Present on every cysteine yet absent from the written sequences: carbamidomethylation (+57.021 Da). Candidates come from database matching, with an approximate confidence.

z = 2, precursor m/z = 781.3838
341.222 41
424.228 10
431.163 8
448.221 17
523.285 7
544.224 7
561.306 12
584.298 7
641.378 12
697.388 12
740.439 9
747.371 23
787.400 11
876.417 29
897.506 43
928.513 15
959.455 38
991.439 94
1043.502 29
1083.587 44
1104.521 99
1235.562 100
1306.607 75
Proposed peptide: AALAMIDEGELDWK
Estimated confidence: confident
Other possibilities: none found
Modified residues: none
Theoretical neutral mass: 1560.7494 Da
Share of listed intensity explained: 61%
Precursor neutral mass: 1560.753 Da
Peak labels:
* 448.221 = y3
* 561.306 = y4
* 747.371 = y6
* 876.417 = y7
* 991.439 = y8
* 1104.521 = y9
* 1235.562 = y10
* 1306.607 = y11

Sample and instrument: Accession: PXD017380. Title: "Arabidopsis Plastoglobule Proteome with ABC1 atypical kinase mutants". The sample is from Arabidopsis thaliana. Sample conditions: strain: Col-0; time: 2.5 weeks growth; medium: soil, 16 hour photoperiod. The proteins had been digested by trypsin. MS/MS acquired on Q Exactive.